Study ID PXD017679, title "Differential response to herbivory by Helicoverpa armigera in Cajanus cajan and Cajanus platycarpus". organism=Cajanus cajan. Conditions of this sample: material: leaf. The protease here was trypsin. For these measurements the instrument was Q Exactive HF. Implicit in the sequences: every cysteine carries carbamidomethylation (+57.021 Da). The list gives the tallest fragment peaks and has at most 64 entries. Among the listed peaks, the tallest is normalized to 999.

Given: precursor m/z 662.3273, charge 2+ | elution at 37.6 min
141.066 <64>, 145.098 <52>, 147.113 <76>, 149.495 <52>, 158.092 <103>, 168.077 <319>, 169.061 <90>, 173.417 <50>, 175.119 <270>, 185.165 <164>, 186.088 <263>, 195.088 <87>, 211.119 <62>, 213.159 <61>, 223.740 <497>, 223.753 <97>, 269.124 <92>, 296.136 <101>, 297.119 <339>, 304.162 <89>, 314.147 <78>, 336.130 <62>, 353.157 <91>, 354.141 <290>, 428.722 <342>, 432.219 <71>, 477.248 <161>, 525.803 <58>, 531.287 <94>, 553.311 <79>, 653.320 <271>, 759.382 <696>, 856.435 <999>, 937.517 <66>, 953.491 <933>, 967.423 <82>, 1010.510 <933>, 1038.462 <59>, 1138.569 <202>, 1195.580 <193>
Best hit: QGQGPPPMVQER
Match probability: 99%
Mods: none; Calculated mass: 1322.6401 Da; Mass error: -0.1 ppm; Explained intensity: 80%; Protein: ATP-dependent Clp protease proteolytic subunit (KK1_030780, A0A151RYF7); Observed mass: 1322.640 Da
Ions assigned: a2+ (158.09), b2-H2O+ (168.08), b2-NH3+ (169.06), y1+ (175.12), b2+ (186.09), b3-H2O+ (296.14), b3-NH3+ (297.12), y2+ (304.16), b3+ (314.15), b4-H2O+ (353.16), b4-NH3+ (354.14), y7++ (428.72), y3+ (432.22), y8++ (477.25), y4+ (531.29), precursor-H2O++ (653.32), y6+ (759.38), y7+ (856.44), y8+ (953.49), y9+ (1010.51), y10+ (1138.57), y11+ (1195.58)